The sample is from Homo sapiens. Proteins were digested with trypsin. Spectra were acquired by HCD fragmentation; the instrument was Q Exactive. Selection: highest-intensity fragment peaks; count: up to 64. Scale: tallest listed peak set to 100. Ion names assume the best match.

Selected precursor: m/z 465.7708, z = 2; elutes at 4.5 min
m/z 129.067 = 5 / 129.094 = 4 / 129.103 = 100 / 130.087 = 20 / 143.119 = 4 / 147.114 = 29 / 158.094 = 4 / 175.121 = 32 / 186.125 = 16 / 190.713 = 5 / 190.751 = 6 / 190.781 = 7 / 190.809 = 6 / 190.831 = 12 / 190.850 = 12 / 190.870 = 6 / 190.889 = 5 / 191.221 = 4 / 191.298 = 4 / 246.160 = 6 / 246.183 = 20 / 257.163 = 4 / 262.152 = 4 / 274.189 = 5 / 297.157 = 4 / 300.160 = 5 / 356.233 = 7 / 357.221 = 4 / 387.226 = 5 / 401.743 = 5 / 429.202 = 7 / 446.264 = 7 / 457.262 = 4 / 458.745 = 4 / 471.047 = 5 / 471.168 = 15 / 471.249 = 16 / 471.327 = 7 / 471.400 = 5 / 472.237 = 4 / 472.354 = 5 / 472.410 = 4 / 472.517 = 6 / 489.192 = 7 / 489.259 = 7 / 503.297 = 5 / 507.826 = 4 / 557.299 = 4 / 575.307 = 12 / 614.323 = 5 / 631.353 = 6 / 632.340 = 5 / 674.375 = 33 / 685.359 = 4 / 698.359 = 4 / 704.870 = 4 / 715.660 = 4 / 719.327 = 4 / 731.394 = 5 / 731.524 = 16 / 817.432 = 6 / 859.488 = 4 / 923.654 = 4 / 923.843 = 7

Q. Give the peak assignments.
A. b2 129.067, y1-H2O 129.103, y1-NH3 130.087, y1 147.114, y2 246.183, b3 257.163, internal VEA 300.160, b4 356.233, y3-H2O 357.221, y7^2+ 401.743, internal VEAE 429.202, y4 446.264, precursor-NH3^2+ 457.262, y5-H2O 557.299, y5 575.307, y6 674.375, b7 685.359, y8 859.488

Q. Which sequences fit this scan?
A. AGKVEAEVK (prob. 99%)

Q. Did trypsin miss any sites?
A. Yes; the enzyme missed 1, after K3.

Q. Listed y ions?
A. y1, y2, y4, y5, y6, y7 and y8.

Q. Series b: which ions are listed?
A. b2, b3, b4 and b7.

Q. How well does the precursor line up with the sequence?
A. Expected m/z 465.7664; deviation +9.5 ppm.